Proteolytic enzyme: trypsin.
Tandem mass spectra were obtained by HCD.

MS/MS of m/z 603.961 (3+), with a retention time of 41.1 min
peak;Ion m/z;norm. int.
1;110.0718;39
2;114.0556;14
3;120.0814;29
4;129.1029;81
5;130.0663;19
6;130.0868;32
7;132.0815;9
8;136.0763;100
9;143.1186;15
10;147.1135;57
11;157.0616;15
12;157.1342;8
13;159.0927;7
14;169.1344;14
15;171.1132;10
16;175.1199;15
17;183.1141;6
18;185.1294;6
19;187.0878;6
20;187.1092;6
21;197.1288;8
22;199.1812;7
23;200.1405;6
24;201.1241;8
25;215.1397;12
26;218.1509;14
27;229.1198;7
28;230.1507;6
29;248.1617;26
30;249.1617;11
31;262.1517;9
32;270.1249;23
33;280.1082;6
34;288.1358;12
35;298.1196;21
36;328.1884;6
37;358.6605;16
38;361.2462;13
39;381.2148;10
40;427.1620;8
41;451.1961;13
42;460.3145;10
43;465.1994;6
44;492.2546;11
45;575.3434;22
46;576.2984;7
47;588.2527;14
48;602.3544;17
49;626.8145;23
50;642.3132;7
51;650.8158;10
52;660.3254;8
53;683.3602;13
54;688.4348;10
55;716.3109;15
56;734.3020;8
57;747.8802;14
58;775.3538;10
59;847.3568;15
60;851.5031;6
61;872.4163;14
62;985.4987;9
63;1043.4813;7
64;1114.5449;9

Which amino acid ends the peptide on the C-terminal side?
K, that is, lysine.

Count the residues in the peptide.
Length: 15 residues.

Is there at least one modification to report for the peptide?
No, there is none to report.

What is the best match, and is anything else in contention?
EWEITGREDAIEYAK (0.99)

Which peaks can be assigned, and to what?
y1-H2O: 129.10
y1-NH3: 130.09
imm Y: 136.08
y1: 147.11
imm W: 159.09
y2-H2O: 200.14
y2-NH3: 201.12
y2: 218.15
a2: 288.14
b2-H2O: 298.12
y3: 381.21
b3-H2O: 427.16
y11++: 626.81
b11++: 650.82
y12++: 683.36
y13++: 747.88

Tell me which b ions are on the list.
b11.

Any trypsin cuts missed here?
1, on the C-terminal side of R7.

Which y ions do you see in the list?
y1, y2, y3, y11, y12 and y13.